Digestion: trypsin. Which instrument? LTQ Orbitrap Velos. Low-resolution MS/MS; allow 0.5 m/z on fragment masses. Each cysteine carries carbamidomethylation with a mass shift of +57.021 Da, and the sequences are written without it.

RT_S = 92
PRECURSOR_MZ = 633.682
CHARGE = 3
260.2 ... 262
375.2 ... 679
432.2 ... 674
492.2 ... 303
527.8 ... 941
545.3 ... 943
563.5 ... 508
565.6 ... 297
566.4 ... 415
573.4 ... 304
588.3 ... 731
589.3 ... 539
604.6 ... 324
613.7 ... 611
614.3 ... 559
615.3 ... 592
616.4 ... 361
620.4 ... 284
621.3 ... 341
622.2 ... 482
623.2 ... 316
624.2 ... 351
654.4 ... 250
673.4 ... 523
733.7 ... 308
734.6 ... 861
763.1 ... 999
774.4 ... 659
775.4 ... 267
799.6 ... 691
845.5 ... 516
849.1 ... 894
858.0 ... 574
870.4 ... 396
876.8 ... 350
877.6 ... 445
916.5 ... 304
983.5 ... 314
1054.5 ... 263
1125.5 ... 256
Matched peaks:
b16++: 763.1
y5: 545.3
b15++: 734.6
y3: 375.2
y4: 432.2
b13++: 613.7
y17++: 858.0
b18++: 876.8
b10++: 492.2
y2: 260.2
b7: 654.4
Possible identities:
1. LAVGEALTNIAATEIGDIK (confidence 0.90)
Mods: none
Molecular formula: C83H143N21O29
Intensity explained: 33%
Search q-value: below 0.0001
Neutral mass: 1898.024 Da